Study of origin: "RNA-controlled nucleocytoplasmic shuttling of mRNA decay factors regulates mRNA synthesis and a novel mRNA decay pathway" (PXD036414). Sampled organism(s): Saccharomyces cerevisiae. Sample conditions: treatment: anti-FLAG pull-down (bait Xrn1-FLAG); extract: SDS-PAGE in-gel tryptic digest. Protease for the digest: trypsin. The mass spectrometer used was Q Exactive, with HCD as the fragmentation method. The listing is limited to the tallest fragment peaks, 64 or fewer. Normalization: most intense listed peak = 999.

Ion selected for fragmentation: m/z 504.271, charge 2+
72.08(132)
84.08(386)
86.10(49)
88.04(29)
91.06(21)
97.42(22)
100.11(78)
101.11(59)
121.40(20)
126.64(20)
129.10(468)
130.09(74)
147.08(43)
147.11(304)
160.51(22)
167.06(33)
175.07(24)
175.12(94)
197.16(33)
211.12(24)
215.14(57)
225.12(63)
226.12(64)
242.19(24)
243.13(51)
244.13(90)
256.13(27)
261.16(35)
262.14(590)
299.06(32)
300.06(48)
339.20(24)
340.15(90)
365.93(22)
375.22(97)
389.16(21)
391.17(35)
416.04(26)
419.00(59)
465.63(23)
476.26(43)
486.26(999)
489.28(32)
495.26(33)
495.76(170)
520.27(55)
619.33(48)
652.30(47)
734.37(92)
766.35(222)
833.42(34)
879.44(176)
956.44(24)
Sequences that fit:
1. KLNM(diox)SNIR (confidence 90%)
PTMs: dioxidation on M4
Calculated mass: 1006.5230 Da
Backbone bonds with an ion: 5 of 7
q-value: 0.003
Source protein: RNA polymerase-associated protein RTF1 (RTF1, P53064)
Residues: 460-467
Fragment ions: 175.12 -> y1 +R, 489.28 -> y4 +SNI, 652.30 -> y5 +M(diox), 766.35 -> y6 +N, 879.44 -> y7 +L, 242.19 -> b2 +KL, 833.42 -> b7, 339.20 -> b3-NH3, 101.11 -> a1, 495.26 -> prec-H2O^2, 495.76 -> prec-NH3^2, 84.08 -> imm K-NH3, 86.10 -> imm L/I